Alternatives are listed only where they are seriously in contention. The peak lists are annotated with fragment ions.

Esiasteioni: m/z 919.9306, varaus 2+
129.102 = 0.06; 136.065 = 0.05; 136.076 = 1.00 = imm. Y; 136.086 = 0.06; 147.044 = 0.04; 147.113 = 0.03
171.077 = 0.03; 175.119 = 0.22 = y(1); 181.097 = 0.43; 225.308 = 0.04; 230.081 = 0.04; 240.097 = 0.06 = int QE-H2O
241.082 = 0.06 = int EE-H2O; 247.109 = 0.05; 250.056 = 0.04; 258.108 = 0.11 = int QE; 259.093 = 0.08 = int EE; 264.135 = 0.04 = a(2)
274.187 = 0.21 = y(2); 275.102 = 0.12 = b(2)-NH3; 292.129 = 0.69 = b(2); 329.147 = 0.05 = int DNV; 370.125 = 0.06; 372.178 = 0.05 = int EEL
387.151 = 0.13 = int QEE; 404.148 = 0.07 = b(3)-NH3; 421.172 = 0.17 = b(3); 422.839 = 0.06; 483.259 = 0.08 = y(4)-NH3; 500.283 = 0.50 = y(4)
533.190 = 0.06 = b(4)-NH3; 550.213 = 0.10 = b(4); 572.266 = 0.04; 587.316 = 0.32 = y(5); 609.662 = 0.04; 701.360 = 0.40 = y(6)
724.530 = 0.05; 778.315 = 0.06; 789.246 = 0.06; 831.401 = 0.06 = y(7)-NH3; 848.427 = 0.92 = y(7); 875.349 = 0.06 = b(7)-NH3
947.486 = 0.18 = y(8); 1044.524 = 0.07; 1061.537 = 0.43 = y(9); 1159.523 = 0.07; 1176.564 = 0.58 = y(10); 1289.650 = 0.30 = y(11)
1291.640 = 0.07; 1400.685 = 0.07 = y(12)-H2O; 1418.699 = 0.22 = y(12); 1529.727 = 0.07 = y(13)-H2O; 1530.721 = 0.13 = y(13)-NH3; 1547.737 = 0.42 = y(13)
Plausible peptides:
#1 YQEELDNVFNSPEVR, 99%
Calculated monoisotopic mass: 1837.8483 Da
Cleavages seen: 12 of 14
Neutral mass: 1837.847 Da
Stretches of unproven order: Y1-Q2, P12-E13

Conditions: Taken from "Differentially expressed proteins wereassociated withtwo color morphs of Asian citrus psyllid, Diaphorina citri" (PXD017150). This sample is of Diaphorina citri origin. Proteins were subjected to digestion with trypsin. Recorded on Q Exactive.